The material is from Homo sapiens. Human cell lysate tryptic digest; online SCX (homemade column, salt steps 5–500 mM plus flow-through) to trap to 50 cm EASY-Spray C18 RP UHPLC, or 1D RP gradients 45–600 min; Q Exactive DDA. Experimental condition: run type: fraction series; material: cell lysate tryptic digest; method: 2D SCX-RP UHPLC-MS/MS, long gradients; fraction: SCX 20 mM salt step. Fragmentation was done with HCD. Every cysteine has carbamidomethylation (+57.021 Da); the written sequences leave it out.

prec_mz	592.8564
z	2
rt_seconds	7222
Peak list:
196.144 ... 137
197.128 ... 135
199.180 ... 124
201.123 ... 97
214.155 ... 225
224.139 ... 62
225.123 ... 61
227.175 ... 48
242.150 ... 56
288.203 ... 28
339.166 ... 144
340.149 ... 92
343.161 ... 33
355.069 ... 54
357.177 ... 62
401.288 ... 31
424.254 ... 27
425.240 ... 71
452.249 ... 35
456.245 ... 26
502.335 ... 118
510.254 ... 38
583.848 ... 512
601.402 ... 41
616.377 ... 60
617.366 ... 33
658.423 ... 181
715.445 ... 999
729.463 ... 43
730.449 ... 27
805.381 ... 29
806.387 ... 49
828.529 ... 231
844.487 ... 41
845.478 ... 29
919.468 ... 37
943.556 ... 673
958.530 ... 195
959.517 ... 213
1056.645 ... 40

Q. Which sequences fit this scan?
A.
* QIDIGGVTLLR, 0.99

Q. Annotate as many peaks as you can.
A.
199.180 → LL-CO internal
201.123 → VT internal
214.155 → a2+
224.139 → b2-H2O+
225.123 → b2-NH3+
227.175 → LL internal
242.150 → b2+
288.203 → y2+
339.166 → b3-H2O+
340.149 → b3-NH3+
343.161 → DIGG internal
357.177 → b3+
401.288 → y3+
452.249 → b4-H2O+
502.335 → y4+
510.254 → b5-NH3+
583.848 → precursor-H2O++
601.402 → y5+
658.423 → y6+
715.445 → y7+
828.529 → y8+
943.556 → y9+
1056.645 → y10+

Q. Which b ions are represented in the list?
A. b2 and b3.

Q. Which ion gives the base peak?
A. m/z: 715.445 | Ion: y7+ | Description: the last 7 residues (GGVTLLR), charge 1+

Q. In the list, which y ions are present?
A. y2, y3, y4, y5, y6, y7, y8, y9 and y10.

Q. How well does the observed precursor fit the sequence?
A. Calc. m/z 592.8535, error +4.9 ppm.